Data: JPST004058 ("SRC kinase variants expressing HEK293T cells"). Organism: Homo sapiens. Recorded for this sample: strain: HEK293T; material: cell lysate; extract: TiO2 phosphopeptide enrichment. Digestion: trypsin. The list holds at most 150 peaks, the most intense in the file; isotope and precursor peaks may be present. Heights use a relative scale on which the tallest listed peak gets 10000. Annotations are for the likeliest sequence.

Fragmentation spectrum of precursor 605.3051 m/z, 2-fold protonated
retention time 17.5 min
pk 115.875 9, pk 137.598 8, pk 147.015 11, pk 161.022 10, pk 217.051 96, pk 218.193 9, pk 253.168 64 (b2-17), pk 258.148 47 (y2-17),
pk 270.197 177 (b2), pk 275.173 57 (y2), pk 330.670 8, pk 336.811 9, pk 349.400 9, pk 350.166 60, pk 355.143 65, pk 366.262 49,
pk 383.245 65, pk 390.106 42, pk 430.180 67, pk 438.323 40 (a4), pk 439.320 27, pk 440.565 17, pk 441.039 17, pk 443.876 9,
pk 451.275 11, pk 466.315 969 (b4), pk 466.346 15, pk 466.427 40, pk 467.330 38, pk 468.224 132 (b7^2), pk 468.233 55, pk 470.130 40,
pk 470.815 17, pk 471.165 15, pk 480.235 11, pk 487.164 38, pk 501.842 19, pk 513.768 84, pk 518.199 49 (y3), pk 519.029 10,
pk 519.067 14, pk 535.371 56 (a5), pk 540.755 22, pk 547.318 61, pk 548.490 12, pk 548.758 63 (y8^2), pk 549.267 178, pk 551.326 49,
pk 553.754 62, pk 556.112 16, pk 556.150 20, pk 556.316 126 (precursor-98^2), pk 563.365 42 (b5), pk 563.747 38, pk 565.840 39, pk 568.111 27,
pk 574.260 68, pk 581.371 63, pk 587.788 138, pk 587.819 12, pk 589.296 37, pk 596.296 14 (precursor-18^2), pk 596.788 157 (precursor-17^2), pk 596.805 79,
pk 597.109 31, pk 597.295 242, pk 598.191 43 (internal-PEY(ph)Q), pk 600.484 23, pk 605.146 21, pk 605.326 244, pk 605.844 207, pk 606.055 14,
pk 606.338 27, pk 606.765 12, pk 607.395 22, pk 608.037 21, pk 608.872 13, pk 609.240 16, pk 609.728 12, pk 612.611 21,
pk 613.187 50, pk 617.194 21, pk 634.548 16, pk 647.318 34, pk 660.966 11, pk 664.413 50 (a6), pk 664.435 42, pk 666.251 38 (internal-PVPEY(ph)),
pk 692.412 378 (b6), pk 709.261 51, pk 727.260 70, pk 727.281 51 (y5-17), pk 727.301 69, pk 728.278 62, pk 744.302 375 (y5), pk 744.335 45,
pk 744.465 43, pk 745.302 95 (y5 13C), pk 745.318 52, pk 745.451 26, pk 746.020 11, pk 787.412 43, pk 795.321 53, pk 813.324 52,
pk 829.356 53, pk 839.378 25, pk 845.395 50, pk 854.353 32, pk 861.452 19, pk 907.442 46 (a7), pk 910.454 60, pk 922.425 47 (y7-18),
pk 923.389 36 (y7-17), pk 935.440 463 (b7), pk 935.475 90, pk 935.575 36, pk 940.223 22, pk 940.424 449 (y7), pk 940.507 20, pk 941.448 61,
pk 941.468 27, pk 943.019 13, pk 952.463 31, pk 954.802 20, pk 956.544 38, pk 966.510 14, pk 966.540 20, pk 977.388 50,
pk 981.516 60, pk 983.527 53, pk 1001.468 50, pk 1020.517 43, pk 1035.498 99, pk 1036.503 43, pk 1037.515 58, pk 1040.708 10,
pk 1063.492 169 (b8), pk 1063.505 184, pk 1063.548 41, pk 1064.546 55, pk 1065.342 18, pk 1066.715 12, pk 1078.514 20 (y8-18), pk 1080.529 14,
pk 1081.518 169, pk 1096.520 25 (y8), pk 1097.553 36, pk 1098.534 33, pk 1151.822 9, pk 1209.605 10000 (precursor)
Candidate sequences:
* IRPVPEY(ph)QK	high
PTMs: phosphorylation on Y7
Formula: C52H85N14O17P
Mass error: +0.1 ppm
Bonds covered: 7 of 8
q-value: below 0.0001
Observed mass: 1208.596 Da
Stretches of unproven order: P3-V4